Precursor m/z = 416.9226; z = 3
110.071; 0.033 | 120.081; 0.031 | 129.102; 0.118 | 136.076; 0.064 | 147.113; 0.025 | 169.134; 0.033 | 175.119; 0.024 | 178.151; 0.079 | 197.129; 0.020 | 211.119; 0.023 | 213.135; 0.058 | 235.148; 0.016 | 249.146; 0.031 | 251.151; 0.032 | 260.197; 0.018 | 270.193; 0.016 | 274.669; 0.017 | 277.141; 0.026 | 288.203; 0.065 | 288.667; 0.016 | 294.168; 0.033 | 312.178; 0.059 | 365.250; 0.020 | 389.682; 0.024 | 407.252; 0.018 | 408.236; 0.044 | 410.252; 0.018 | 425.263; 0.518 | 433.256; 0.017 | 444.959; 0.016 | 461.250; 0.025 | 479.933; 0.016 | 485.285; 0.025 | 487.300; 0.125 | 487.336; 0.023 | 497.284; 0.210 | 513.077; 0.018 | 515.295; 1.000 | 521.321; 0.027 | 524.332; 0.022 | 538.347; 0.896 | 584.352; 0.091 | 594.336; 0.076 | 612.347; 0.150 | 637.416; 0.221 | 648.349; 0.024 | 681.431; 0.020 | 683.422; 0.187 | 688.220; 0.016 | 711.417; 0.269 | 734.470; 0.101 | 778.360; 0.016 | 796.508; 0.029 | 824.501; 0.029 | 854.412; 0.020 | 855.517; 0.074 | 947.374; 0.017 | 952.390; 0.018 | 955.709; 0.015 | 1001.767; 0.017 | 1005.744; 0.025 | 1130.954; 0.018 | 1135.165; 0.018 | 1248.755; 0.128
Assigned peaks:
515.295,b5
538.347,y4
425.263,y3
711.417,b7
637.416,y5
497.284,b5-H2O
683.422,a7
612.347,b6
1248.755,prec
487.300,a5
734.470,y6
584.352,a6
594.336,b6-H2O
288.203,y2
213.135,y3++
408.236,y3-NH3
169.134,internal PV-CO
294.168,internal HR
110.071,Imm-H
251.151,internal LH
249.146,b5-H2O++
824.501,b8
796.508,a8
521.321,y4-NH3
211.119,b2-NH3
197.129,internal PV
407.252,y3-H2O
410.252,b4-H2O
270.193,y2-H2O
Proposed sequence: ARLSSPVLHRL, 0.99
Modified residues: none
Formula: C55H97N19O14
Monoisotopic mass: 1247.7462 Da
Share of listed intensity explained: 82%
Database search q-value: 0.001
Precursor neutral mass: 1247.746 Da

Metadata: Sampled organism(s): Homo sapiens. Sample details: strain: ECN90 beta-cell line; material: pancreatic beta cells; treatment: interferon-alpha; fraction: even HPLC fractions pool. No enzymatic digestion preceded the measurement of these peptides. Acquisition was done on Q Exactive HF.